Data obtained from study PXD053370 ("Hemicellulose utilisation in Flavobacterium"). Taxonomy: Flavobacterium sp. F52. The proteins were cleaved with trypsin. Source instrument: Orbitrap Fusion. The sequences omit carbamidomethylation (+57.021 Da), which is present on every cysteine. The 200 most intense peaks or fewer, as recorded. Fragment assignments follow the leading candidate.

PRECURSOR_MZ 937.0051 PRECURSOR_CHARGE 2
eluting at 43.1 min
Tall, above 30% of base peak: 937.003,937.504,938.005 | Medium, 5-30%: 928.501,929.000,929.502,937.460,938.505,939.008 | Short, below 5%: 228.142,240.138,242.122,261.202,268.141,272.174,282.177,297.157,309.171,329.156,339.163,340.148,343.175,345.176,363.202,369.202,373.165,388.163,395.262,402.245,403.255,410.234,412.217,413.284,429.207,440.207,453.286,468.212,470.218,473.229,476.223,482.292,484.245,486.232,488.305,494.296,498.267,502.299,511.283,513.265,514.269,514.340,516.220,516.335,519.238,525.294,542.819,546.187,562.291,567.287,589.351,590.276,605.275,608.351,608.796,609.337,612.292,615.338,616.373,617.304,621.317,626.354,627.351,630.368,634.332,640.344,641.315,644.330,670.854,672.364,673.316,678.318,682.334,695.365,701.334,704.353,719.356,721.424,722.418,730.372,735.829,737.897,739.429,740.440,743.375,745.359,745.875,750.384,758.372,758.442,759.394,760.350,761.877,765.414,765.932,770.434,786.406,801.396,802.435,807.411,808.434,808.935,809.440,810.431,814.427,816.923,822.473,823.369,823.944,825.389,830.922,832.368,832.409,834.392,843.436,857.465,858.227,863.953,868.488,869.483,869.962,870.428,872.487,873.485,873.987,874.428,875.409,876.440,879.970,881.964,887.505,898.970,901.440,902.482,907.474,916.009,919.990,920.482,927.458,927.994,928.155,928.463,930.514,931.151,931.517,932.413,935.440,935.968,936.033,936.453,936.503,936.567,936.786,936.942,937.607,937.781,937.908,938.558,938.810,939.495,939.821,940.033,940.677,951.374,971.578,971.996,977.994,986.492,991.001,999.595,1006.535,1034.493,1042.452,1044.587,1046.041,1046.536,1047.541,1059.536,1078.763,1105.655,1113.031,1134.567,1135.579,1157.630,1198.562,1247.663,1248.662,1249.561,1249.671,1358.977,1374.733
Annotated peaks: 402.245 -> y4; 630.368 -> y6; 759.394 -> y7; 874.428 -> y8; 1134.567 -> y10; 1247.663 -> y11; 808.434 -> y15²⁺; 872.487 -> y16²⁺; 345.176 -> b3; 513.265 -> b5; 626.354 -> b6; 739.429 -> b7; 999.595 -> b9; 429.207 -> y8-NH3²⁺; 615.338 -> y11-H2O²⁺; 672.364 -> y12-NH3²⁺; 240.138 -> b2-H2O; 608.351 -> b6-H2O; 721.424 -> b7-H2O; 722.418 -> b7-NH3; 868.488 -> b8-H2O; 927.994 -> p-H2O²⁺; 928.501 -> p-NH3²⁺; 937.003 -> p²⁺; 395.262 -> internal PAII; 514.269 -> b5 isotope; 627.351 -> b6 isotope; 929.000 -> p-NH3²⁺ isotope; 937.504 -> p²⁺ isotope; 1135.579 -> y10 isotope; 1248.662 -> y11 isotope
Top hit: EKSPAIIFIDEIDAVGR
How sure: confident
Calculated monoisotopic mass: 1871.9993 Da | Mass error: -1.9 ppm | Intensity explained: 51% | Bonds covered: 10 of 16 | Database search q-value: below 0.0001 | Residues the ladder does not order: P4-A5, F8-I9, I12-D13, A14-R17
Probable co-eluting peptide: ATTTETLDLGPWTLDIK/2 at m/z 937.99, with 488.305 -> y4; 589.351 -> y5; 605.275 -> b6; 929.502 -> y8